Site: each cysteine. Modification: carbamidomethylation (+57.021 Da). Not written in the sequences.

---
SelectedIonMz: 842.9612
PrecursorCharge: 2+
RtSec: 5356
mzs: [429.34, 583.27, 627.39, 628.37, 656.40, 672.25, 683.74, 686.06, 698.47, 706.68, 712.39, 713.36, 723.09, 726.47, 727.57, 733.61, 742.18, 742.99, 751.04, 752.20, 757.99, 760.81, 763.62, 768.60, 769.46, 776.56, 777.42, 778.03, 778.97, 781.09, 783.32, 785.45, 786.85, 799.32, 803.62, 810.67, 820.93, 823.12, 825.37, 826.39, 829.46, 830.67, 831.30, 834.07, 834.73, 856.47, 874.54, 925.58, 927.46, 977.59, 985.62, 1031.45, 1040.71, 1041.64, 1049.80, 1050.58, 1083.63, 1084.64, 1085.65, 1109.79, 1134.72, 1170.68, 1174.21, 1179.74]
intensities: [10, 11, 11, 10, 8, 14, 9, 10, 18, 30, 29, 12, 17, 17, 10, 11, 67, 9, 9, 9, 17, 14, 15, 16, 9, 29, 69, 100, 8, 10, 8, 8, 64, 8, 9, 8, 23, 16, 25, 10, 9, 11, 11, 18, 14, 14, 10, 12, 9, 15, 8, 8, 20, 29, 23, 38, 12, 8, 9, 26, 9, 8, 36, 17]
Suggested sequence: ALKDAQAKVDELEAAL, confident
PTMs: none
Chemical formula: C73H125N19O26
Precursor mass error: +2.1 ppm
Cleavages seen: 6 of 15
Species: Homo sapiens
Order not fixed by the main ion series: A1-L2, K3-Q6, K8-V9, E11-A15
Interpreted peaks: 777.42 (b15²⁺); 742.18 (b14²⁺ or y14-H2O²⁺); 1040.71 (b10); 834.07 (precursor-H2O²⁺); 698.47 (b7); 925.58 (b9); 627.39 (b6); 751.04 (y14²⁺)

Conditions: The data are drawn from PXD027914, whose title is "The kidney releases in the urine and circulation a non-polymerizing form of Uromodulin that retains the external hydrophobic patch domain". Source organism: Homo sapiens. Sample conditions: method: Orbitrap Fusion Lumos, chymotrypsin digest, CID. Peptides were produced with chymotrypsin as the protease. Peptide fragmentation: CID. Fragment tolerance: 0.5 m/z.